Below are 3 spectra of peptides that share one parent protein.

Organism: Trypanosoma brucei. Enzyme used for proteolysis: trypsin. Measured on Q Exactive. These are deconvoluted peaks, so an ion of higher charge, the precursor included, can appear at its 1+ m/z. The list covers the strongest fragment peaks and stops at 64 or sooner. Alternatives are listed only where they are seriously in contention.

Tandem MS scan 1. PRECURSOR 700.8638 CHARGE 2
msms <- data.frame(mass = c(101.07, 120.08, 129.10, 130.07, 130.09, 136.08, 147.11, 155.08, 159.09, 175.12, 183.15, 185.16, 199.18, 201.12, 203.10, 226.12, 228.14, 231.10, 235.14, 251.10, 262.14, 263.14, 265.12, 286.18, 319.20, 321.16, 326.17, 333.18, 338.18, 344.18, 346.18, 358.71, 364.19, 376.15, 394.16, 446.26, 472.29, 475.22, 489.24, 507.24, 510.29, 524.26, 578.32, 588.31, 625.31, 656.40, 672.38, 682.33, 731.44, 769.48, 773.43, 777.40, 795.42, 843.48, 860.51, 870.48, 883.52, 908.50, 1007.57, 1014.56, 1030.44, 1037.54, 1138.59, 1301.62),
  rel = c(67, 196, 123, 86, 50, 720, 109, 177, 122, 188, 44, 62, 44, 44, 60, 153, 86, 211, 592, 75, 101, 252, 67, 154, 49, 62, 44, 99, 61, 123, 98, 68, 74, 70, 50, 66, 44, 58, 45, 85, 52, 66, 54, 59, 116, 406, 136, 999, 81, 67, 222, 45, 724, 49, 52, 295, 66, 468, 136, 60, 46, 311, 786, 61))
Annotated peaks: y1 at 175.12, y2 at 338.18, y3 at 524.26, y4 at 625.31, y5 at 682.33, y6 at 795.42, y7 at 908.50, y8 at 1037.54, y9 at 1138.59, b2 at 263.14, b3 at 364.19, y2-NH3 at 321.16, y6-H2O at 777.40, b3-H2O at 346.18, b4-H2O at 475.22, b5-H2O at 588.31, a2 at 235.14, int. TE-CO at 203.10, int. TE at 231.10, int. YT at 265.12, int. TEL-H2O at 326.17, int. TEL at 344.18, int. YTE-H2O at 376.15, int. YTE at 394.16, int. YTEL at 507.24, imm. Y at 136.08, imm. W at 159.09
Peptide: VYTELLGTWYR 99%

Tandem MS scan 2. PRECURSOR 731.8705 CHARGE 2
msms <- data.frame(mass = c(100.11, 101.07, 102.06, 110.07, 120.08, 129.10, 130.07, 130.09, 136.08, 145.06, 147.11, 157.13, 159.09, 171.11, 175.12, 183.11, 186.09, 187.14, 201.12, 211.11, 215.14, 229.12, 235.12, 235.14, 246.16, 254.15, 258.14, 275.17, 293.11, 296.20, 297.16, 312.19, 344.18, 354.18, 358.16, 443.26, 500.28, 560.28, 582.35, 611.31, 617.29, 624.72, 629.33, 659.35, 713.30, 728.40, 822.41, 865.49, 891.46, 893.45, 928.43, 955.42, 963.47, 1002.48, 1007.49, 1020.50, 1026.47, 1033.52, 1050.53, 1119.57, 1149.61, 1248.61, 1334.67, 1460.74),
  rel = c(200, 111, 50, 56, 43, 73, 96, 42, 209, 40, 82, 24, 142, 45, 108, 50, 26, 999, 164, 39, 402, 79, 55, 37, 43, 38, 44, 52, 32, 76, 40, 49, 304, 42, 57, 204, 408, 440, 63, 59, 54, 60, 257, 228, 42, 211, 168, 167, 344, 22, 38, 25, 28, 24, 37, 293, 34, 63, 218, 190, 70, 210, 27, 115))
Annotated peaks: y1 at 147.11, y2 at 275.17, y4 at 443.26, y5 at 500.28, y6 at 629.33, y7 at 728.40, y8 at 891.46, y10 at 1119.57, y11 at 1248.61, b2 at 215.14, b3 at 344.18, b8 at 963.47, b9 at 1020.50, y1-H2O at 129.10, y1-NH3 at 130.09, y2-NH3 at 258.14, y6-H2O at 611.31, b9-H2O at 1002.48, a2 at 187.14, int. EV-CO at 201.12, int. EV-H2O at 211.11, int. EV at 229.12, int. EY at 293.11, int. PAQ at 297.16, int. GPAQ at 354.18, int. EVE at 358.16, imm. Q at 101.07, imm. E at 102.06, imm. Y at 136.08
Peptide: TIEVEYVEGPAQK 90%

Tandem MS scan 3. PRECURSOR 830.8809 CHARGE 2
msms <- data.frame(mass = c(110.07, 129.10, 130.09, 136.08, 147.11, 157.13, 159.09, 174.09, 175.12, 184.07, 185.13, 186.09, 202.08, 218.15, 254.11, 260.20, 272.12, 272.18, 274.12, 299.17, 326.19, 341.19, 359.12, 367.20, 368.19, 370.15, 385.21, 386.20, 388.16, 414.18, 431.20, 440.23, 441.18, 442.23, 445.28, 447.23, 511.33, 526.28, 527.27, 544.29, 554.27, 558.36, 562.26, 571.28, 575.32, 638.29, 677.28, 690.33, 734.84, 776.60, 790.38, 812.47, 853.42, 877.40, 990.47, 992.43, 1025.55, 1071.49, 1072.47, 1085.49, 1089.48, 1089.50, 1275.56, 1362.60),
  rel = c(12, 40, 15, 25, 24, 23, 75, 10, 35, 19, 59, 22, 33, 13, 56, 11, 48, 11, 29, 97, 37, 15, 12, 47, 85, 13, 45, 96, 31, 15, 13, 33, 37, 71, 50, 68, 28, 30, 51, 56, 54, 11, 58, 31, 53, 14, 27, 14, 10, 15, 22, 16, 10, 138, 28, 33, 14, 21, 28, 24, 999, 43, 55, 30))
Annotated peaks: y1 at 175.12, y4 at 447.23, y5 at 562.26, y6 at 677.28, y8 at 877.40, y9 at 992.43, y10 at 1089.48, y11 at 1275.56, y11++ at 638.29, y12 at 1362.60, b2 at 185.13, b3 at 299.17, b4 at 386.20, b4-H2O at 368.19, b5-H2O at 554.27, a2 at 157.13, int. NS-CO at 174.09, int. NS-H2O at 184.07, int. AN at 186.09, int. NS at 202.08, int. SW at 274.12, int. NSW-H2O at 370.15, int. NSW at 388.16, imm. W at 159.09
Peptide: IANSWPDSLDDSNAR 99%

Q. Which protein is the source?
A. L-threonine 3-dehydrogenase, mitochondrial (Tb06.5F5.290, Q583Q5).

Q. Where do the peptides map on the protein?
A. VYTELLGTWYR (160-170), TIEVEYVEGPAQK (274-286), IANSWPDSLDDSNAR (287-301).

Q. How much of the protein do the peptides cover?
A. 12% of the protein: 39 of 332 residues.